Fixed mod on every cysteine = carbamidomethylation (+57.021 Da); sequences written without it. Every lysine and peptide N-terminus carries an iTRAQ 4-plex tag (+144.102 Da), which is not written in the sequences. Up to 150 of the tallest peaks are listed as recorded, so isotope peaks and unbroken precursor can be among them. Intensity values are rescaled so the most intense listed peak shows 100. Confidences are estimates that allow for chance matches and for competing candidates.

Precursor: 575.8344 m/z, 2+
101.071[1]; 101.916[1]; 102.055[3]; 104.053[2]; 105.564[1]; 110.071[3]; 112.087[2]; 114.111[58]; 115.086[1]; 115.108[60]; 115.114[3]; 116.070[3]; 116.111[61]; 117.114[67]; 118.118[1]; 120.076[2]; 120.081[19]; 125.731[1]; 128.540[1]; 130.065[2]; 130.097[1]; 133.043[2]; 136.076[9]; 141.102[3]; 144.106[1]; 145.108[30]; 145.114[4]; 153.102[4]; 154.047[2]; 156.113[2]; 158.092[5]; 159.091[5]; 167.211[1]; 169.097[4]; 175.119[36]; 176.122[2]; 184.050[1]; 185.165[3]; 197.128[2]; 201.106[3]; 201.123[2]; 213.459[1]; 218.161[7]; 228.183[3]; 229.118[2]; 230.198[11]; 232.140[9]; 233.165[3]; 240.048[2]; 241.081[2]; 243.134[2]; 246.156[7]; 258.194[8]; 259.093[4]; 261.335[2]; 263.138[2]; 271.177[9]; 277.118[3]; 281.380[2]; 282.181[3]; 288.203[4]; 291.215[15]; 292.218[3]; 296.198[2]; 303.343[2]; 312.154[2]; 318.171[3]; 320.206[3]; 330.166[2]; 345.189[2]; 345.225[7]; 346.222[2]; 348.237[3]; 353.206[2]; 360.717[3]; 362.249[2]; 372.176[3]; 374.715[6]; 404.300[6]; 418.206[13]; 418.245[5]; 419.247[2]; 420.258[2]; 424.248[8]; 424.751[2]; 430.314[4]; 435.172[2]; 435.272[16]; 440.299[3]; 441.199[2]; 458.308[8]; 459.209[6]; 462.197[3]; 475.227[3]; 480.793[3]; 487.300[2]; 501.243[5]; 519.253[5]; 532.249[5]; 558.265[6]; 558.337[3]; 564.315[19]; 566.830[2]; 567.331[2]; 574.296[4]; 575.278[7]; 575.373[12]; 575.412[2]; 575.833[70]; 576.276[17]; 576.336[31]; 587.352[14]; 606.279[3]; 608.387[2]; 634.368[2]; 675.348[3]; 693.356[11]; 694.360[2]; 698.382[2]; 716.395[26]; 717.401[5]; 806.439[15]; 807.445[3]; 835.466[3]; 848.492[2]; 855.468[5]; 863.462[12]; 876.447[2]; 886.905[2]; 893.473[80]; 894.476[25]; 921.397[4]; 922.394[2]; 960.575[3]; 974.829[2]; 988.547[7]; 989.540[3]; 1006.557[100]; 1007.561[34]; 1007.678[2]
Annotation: 175.12 is y1 +R, 288.20 is y2 +I, 435.27 is y3 +F, 564.32 is y4 +E, 693.36 is y5 +E, 806.44 is y6 +L, 893.47 is y7 +S, 258.19 is b1 +L, 345.23 is b2 +S, 458.31 is b3 +L, 587.35 is b4 +E, 716.40 is b5 +E, 863.46 is b6 +F, 158.09 is y1-NH3, 271.18 is y2-NH3, 418.25 is y3-NH3, 675.35 is y5-H2O, 876.45 is y7-NH3, 440.30 is b3-H2O, 698.38 is b5-H2O, 230.20 is a1, 430.31 is a3, 835.47 is a6, 566.83 is precursor-H2O++, 575.83 is precursor++, 201.12 is SL internal, 241.08 is EE-H2O internal, 243.13 is LE internal, 259.09 is EE internal, 277.12 is EF internal, 312.15 is SLE-H2O internal, 330.17 is SLE internal, 372.18 is LEE internal, 459.21 is SLEE internal, 102.06 is imm E, 112.09 is imm R-NH3, 120.08 is imm F, 145.11 is cleaved tag, 114.11 is tag reporter, 115.11 is tag reporter, 115.11 is tag reporter, 116.11 is tag reporter, 117.11 is tag reporter, 118.12 is tag reporter iso1, 176.12 is y1 iso1, 419.25 is y3-NH3 iso1, 567.33 is precursor-H2O++ iso1, 576.34 is precursor++ iso1, 694.36 is y5 iso1, 717.40 is b5 iso1, 807.45 is y6 iso1, 894.48 is y7 iso1
Suggested sequence: LSLEEFIR
Confidence in the match: almost certain
Not ruled out: n/a
Modified residues: only the fixed ones
Calculated mass: 1149.6516 Da
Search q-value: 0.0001
Precursor neutral mass: 1149.654 Da
Stretches of unproven order: none

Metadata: Organism(s): Mus musculus. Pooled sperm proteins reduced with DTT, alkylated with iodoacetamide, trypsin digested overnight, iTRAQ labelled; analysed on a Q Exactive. Recorded for this sample: material: sperm; itraq mix: Cmtm4 knockout and wild type. The proteins had been digested by trypsin. Measurements were performed with Q Exactive as the instrument.